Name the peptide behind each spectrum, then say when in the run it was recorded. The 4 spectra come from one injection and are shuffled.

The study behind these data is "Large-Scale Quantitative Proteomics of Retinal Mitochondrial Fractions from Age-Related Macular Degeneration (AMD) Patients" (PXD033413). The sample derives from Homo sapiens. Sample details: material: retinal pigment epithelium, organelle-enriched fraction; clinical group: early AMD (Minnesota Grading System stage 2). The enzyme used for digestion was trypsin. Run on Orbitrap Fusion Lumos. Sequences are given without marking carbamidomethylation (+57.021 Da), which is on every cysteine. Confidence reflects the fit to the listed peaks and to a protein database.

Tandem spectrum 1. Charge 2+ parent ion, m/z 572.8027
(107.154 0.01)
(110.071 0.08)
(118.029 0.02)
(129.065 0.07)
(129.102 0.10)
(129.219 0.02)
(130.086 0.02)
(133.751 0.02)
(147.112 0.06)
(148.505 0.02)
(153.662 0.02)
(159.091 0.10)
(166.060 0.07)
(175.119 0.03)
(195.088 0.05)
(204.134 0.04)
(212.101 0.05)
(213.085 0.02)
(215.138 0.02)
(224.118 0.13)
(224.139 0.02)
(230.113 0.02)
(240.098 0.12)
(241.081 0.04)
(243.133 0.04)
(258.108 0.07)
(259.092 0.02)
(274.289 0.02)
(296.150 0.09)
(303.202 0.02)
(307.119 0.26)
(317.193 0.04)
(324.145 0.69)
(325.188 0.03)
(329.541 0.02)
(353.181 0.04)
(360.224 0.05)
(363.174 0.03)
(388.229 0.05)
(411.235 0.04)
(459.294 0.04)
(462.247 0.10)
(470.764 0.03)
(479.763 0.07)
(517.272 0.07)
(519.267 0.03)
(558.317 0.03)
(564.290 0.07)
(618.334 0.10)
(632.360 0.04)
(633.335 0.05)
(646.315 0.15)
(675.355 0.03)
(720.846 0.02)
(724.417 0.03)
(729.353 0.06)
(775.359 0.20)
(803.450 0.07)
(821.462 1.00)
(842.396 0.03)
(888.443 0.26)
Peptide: WHPGAHVGVGK
Estimated probability: 99%
Competing matches: none found
Assigned peaks:
147.112: y1
204.134: y2
303.202: y3
360.224: y4
459.294: y5
724.417: y8
821.462: y9
411.235: y9(2+)
479.763: y10(2+)
324.145: b2
842.396: b8
129.102: y1-H2O
130.086: y1-NH3
296.150: a2
564.290: parent-NH3(2+)
129.065: internal GA
462.247: internal PGAHV
519.267: internal PGAHVG
110.071: Imm-H
159.091: Imm-W
Probable co-eluting peptide: EQLEEEAAAR, charge 2, m/z 573.27; its peaks: y1 175.119, b2 258.108, y3 317.193, y4 388.229, y5 517.272, y6 646.315, y7 775.359, y8 888.443
RT (min): 25.5

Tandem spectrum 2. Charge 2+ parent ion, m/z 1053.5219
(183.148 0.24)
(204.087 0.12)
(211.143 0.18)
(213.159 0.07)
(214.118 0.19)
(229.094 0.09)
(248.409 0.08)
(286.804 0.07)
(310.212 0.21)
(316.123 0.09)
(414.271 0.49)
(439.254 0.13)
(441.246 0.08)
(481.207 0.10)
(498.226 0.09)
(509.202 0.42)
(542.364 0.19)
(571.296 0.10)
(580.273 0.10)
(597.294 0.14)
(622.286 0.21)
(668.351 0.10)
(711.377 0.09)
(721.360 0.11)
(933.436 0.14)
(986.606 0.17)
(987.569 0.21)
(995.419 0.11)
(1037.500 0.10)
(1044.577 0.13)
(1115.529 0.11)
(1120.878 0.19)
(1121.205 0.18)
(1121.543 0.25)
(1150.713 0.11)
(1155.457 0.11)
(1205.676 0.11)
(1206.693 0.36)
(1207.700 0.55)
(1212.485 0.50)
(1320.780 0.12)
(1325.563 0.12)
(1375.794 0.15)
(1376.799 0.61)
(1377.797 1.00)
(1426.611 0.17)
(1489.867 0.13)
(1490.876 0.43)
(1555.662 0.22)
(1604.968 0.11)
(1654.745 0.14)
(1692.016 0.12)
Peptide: KLPIVETLGCCNVICSDK
Estimated probability: 99%
Competing matches: none found
Assigned peaks:
509.202: y4
622.286: y5
721.360: y6
995.419: y8
1155.457: y9
1212.485: y10
1325.563: y11
1426.611: y12
1555.662: y13
1654.745: y14
310.212: internal PIV
439.254: internal PIVE
RT (min): 83.3

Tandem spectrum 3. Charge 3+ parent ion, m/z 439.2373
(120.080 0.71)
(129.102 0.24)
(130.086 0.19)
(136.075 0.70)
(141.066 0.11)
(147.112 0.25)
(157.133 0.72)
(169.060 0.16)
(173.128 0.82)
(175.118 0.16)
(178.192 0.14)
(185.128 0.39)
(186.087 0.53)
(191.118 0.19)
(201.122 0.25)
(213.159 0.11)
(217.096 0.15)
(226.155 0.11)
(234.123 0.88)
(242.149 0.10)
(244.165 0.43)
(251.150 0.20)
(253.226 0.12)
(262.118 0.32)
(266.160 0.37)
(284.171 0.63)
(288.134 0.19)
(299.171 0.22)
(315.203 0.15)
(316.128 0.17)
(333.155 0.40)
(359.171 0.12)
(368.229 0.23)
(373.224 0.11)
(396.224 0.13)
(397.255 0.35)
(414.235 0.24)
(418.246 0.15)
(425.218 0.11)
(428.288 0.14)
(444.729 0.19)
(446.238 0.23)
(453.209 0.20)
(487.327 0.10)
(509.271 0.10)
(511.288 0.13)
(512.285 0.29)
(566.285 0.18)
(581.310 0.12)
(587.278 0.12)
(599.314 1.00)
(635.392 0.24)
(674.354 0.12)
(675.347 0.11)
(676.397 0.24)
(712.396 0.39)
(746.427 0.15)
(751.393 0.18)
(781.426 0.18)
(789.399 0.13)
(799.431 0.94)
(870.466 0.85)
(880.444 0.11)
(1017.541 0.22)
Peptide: LANFASLSDLHK
Estimated probability: 99%
Competing matches: none found
Assigned peaks:
147.112: y1
284.171: y2
397.255: y3
512.285: y4
599.314: y5
712.396: y6
799.431: y7
870.466: y8
1017.541: y9
509.271: y9(2+)
185.128: b2
299.171: b3
446.238: b4
129.102: y1-H2O
130.086: y1-NH3
266.160: y2-H2O
781.426: y7-H2O
587.278: b6-NH3
157.133: a2
418.246: a4
173.128: internal SL-CO
186.087: internal AN
201.122: internal SL
234.123: internal NF-CO
251.150: internal LH
262.118: internal NF
333.155: internal ANF
453.209: internal SDLH
120.080: Imm-F
RT (min): 62.9

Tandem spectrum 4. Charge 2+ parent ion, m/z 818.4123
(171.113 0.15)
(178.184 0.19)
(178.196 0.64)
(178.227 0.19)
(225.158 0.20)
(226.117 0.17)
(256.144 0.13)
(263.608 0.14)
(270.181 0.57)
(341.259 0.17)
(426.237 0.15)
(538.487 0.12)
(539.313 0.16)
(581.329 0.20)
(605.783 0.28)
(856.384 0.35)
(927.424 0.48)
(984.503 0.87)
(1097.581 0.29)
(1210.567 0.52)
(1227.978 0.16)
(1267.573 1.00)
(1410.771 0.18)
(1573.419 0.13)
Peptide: IGVVGPWACDSLFSK
Estimated probability: 99%
Competing matches: none found
Assigned peaks:
581.329: y5
856.384: y7
927.424: y8
1210.567: y10
605.783: y10(2+)
1267.573: y11
171.113: b2
270.181: b3
RT (min): 122.4